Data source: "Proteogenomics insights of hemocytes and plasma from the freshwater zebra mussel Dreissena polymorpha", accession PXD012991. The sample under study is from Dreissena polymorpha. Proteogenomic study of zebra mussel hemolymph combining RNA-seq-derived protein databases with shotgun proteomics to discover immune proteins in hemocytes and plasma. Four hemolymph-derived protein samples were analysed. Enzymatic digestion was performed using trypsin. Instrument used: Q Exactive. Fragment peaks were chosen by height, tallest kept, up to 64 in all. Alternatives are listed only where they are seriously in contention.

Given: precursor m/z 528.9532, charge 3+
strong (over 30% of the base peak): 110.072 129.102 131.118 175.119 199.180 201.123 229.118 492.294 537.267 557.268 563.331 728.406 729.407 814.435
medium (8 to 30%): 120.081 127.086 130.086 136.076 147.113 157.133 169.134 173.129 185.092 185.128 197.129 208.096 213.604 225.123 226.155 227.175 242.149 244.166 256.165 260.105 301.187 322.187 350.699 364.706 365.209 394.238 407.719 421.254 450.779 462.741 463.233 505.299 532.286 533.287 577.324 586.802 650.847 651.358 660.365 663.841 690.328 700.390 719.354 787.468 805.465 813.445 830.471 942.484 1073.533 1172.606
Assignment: LQK[+43.0058]VMQNHAAVFR (90%)
Mods: carbamylation on K3; Elemental formula: C69H113N23O18S; Precursor error: +1.5 ppm; Matched intensity: 34%; Bond coverage: 11 of 12; Organism: Dreissena polymorpha; Measured neutral mass: 1583.838 Da
Peak labels:
mz,ion
110.072,immonium H
120.081,immonium F
175.119,y1
225.123,b2-NH3
242.149,b2
322.187,y2
350.699,y6²⁺
407.719,y7²⁺
421.254,y3
463.233,y8-NH3²⁺
492.294,y4
537.267,y9²⁺
563.331,y5
586.802,y10²⁺
663.841,y11-NH3²⁺
700.390,y6
814.435,y7
942.484,y8
1073.533,y9
1172.606,y10